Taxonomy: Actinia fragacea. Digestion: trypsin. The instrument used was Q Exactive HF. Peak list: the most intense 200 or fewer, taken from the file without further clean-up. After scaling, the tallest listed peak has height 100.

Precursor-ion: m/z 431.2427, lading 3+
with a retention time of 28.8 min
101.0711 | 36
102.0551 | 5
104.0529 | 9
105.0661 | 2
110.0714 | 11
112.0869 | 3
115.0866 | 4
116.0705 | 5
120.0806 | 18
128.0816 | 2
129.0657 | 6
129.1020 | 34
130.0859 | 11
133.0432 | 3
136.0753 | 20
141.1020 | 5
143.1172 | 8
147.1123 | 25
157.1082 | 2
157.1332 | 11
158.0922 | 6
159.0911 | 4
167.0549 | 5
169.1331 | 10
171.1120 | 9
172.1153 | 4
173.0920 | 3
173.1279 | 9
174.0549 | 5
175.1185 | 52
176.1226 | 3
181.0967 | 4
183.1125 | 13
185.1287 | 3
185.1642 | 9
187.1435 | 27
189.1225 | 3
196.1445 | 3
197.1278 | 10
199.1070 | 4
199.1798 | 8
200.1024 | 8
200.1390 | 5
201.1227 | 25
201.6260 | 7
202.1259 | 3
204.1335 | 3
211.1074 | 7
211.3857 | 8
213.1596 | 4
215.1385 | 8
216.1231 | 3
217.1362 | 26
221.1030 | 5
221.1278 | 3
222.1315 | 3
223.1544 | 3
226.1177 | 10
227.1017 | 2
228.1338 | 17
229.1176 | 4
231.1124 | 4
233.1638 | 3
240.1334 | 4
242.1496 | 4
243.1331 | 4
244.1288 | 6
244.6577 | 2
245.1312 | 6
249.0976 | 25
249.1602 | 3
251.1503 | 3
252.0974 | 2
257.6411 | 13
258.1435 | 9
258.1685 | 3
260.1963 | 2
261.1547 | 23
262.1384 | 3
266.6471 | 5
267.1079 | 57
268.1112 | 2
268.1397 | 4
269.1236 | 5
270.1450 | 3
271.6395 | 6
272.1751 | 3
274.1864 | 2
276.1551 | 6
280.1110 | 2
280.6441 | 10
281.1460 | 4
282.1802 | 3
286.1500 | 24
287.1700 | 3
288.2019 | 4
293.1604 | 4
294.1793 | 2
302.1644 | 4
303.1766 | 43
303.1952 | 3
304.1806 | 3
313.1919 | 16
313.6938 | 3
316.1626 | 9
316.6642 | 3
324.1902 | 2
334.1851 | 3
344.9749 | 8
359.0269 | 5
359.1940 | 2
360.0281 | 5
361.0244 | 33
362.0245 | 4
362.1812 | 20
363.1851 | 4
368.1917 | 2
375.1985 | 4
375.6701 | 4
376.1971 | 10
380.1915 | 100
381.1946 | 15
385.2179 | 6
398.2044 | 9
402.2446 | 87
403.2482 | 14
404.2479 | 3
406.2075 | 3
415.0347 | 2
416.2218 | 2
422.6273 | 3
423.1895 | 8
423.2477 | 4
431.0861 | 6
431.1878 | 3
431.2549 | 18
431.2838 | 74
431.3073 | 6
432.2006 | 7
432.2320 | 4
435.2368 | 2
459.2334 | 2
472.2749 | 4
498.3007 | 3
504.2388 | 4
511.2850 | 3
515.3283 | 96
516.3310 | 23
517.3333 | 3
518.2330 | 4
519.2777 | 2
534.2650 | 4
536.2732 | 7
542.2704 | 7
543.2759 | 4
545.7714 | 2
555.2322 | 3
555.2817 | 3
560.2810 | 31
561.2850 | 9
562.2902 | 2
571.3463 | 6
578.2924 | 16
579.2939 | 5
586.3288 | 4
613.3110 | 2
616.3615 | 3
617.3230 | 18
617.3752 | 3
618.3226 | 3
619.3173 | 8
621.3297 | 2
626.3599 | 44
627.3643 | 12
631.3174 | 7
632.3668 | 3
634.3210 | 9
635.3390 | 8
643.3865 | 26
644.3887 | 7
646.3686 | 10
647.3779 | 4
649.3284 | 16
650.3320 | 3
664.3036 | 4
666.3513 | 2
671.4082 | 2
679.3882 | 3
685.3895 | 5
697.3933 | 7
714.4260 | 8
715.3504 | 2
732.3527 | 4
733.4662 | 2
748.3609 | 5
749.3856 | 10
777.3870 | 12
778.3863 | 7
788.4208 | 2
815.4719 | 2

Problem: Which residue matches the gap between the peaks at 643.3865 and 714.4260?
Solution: Gap of 71.0395 observed, consistent with residue mass 71.0371 for alanine (A).

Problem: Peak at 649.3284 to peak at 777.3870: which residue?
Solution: Difference 128.0586, in line with glutamine (Q) (residue mass 128.0586).

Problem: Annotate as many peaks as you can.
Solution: 101.0711 [immonium Q], 102.0551 [a1], 110.0714 [immonium H], 112.0869 [immonium R-NH3], 157.1082 [y1-H2O], 158.0922 [y1-NH3], 171.1120 [internal-PT-CO], 173.0920 [internal-TA], 175.1185 [y1], 176.1226 [y1 isotope], 181.0967 [internal-PT-H2O], 185.1642 [internal-LV-CO], 199.1070 [internal-PT], 200.1024 [internal-AQ], 200.1390 [internal-VQ-CO], 213.1596 [internal-LV], 223.1544 [internal-HI-CO], 228.1338 [internal-VQ], 242.1496 [internal-QL], 249.0976 [b2-H2O], 251.1503 [internal-HI], 258.1685 [y4^2], 267.1079 [b2], 268.1112 [b2 isotope], 270.1450 [internal-PTA], 280.6441 [b5-H2O^2], 281.1460 [b5-H2O^2 isotope], 286.1500 [y2-NH3], 303.1766 [y2], 304.1806 [y2 isotope], 316.1626 [b6-H2O^2], 316.6642 [b6-H2O^2 isotope], 362.1812 [b3-H2O], 363.1851 [b3-H2O isotope], 380.1915 [b3], 381.1946 [b3 isotope], 385.2179 [y3-NH3], 398.2044 [internal-PTAQ], 402.2446 [y3], 403.2482 [y3 isotope], 404.2479 [y3 2nd isotope], 459.2334 [b4-H2O], 498.3007 [y4-NH3], 511.2850 [internal-PTAQL], 515.3283 [y4], 516.3310 [y4 isotope], 517.3333 [y4 2nd isotope], 560.2810 [b5-H2O], 561.2850 [b5-H2O isotope], 562.2902 [b5-H2O 2nd isotope], 578.2924 [b5], 579.2939 [b5 isotope], 621.3297 [a6], 626.3599 [y5-NH3], 627.3643 [y5-NH3 isotope], 631.3174 [b6-H2O], 643.3865 [y5], 644.3887 [y5 isotope], 649.3284 [b6], 650.3320 [b6 isotope], 697.3933 [y6-NH3], 714.4260 [y6], 777.3870 [b7], 778.3863 [b7 isotope], 815.4719 [y7]

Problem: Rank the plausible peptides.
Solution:
#1 EHIPTAQLVQR (almost certain, 99%)

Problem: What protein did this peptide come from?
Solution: Proteasome subunit alpha type (LOC116299572, A0A6P8I685, Actinia tenebrosa), residues 102 to 112.

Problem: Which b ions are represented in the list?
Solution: b2, b3, b5, b6 and b7.